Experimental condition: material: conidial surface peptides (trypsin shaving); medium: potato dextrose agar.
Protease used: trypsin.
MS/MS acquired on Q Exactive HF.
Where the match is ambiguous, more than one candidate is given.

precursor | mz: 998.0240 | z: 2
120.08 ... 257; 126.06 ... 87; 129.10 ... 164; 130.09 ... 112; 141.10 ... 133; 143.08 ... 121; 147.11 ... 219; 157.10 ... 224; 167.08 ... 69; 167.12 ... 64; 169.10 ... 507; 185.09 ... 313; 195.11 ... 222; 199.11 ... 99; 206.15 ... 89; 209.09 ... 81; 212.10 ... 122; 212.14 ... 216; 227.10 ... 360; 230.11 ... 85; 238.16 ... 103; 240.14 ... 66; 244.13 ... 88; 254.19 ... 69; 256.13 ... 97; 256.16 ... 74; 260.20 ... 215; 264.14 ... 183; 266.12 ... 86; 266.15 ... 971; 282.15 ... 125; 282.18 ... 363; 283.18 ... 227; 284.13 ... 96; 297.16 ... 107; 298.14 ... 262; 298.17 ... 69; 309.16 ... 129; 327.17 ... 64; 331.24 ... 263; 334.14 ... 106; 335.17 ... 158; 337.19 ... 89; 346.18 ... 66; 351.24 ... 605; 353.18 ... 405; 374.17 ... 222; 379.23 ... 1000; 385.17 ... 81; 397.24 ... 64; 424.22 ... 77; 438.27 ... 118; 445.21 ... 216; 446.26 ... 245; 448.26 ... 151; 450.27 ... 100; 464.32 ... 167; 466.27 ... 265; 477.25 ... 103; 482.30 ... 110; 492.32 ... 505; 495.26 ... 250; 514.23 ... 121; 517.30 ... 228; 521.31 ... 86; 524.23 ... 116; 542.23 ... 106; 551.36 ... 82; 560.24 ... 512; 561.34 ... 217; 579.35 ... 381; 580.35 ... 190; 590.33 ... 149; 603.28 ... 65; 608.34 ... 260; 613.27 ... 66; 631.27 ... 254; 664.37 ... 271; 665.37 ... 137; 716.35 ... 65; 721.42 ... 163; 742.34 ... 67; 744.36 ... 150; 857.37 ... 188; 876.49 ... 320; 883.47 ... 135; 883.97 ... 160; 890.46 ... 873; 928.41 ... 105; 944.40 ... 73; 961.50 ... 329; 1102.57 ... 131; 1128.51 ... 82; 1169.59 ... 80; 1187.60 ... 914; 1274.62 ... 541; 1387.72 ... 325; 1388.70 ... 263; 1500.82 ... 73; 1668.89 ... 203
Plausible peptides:
- AASPPAILSPEAPEFADALK, 99%
Mods: none | Chemical formula: C91H143N21O29 | Mass error: -1.3 ppm | Intensity explained: 64% | Observed mass: 1994.033 Da | Peptide ends: one end was not made by the enzyme | Order taken from the database: P10-E11, P13-E14
Identified fragments:
379.23  int PPAI
266.15  int PPA
1187.60  y11
890.46  y8
1274.62  y12
560.24  int PEFAD
492.32  int PPAIL
353.18  int ASPP
579.35  int PPAILS
282.18  int PAI
961.50  y9
1387.72  y13
664.37  y6
331.24  y3
298.14  int PEA
608.34  b7
120.08  imm. F
631.27  int PEFADA
495.26  b6
446.26  y4
517.30  y5
374.17  int PEF
147.11  y1
445.21  int APEF
260.20  y2
1668.89  y16
580.35  a7
264.14  int SPP-18
129.10  y1-18
721.42  b8
883.97  y17^2+ iso1
590.33  b7-18
883.47  y17^2+
309.16  b4-18
282.15  int SPP
212.10  b3-18
143.08  b2
524.23  int PEAPE
130.09  y1-17
482.30  int PAILS
334.14  int FAD
477.25  b6-18
256.13  int ASP
230.11  b3
385.17  int SPEA
1169.59  y11-18
424.22  b5
298.17  int LSP
327.17  b4